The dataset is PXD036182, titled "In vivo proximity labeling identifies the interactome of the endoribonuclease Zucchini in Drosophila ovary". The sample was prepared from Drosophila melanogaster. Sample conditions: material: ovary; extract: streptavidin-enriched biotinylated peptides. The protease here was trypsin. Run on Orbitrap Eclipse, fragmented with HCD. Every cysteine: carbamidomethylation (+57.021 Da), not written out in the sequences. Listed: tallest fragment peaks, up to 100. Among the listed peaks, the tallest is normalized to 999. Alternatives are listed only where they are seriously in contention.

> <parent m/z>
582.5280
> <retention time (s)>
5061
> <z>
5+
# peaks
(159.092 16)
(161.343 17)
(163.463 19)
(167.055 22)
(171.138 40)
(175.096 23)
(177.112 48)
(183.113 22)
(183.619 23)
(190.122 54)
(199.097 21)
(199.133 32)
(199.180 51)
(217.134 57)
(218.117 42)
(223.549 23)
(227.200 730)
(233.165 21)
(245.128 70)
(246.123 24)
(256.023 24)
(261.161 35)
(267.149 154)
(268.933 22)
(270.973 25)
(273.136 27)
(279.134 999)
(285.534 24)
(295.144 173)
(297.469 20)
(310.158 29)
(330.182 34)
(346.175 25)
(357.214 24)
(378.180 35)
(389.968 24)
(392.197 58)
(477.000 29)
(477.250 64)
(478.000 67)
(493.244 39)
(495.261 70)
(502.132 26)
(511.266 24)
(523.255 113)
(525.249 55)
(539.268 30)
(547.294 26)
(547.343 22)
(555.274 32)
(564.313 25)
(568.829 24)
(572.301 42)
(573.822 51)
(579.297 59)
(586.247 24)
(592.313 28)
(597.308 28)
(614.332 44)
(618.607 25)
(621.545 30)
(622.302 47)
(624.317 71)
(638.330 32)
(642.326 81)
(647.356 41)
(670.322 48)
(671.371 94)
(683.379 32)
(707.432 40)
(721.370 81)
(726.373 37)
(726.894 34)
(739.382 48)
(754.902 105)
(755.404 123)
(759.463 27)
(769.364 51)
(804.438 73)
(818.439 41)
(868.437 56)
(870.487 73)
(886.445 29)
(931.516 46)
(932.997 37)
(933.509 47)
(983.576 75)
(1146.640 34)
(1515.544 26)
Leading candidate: KDLTNVFLISAVVGSAFYIYGRPHLK (prob. 99%)
Elemental formula: C138H214N34O35 | Monoisotopic mass: 2907.6011 Da | Mass error: +0.9 ppm | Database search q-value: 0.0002 | Protein match: GEO09659p1 (Dmel\CG13220, Q6NP72) | Location: 59-84 | Residues whose order the peaks leave open: K1-L3, T4-N5, S10-V12, G14-A16, G21-P23, H24-K26
Ion assignments:
y3++	199.133
y6	707.432
y7	870.487
y8	983.576
y9	1146.640
y9++	573.822
y10++	647.356
y13++	754.902
y14++	804.438
y17++	932.997
b3	357.214
b5	572.301
b6	671.371
b7	818.439
b8	931.516
b5-NH3	555.274
y13++ iso1	755.404